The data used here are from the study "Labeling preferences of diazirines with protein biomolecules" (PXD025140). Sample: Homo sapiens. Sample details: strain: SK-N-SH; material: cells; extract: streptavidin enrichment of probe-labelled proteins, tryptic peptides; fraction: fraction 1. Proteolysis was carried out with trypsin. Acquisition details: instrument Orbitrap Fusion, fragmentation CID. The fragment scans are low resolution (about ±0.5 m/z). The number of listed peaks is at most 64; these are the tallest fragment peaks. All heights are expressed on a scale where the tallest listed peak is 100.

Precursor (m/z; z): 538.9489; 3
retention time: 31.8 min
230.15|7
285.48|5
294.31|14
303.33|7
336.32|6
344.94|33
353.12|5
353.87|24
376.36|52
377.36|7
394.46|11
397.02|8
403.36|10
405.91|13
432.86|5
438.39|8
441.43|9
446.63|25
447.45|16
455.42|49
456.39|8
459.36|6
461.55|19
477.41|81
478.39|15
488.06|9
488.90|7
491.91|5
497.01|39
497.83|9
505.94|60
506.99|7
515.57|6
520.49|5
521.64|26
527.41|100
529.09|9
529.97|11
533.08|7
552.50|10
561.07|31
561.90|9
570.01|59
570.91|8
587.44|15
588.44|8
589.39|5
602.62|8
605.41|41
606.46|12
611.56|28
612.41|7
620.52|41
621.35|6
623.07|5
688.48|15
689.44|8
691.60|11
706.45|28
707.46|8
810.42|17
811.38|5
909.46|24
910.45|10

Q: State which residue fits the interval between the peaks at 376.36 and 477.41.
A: The observed gap, 101.05, agrees with the residue mass of threonine (T), 101.05.

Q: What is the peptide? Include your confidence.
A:
  SQHSGNAQVTQTK[+229.1629], probability 0.99

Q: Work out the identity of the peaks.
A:
- 376.36: y1
- 477.41: y2
- 605.41: y3
- 303.33: y3 2+
- 706.45: y4
- 353.87: y4 2+
- 403.36: y5 2+
- 353.12: b3
- 810.42: b8
- 405.91: b8 2+
- 909.46: b9
- 455.42: b9 2+
- 505.94: b10 2+
- 570.01: b11 2+
- 620.52: b12 2+
- 459.36: y2-H2O
- 587.44: y3-H2O
- 688.48: y4-H2O
- 691.60: y11-H2O 2+
- 497.01: b10-H2O 2+
- 611.56: b12-H2O 2+
- 377.36: y1 isotope
- 478.39: y2 isotope
- 606.46: y3 isotope
- 707.46: y4 isotope
- 811.38: b8 isotope
- 910.45: b9 isotope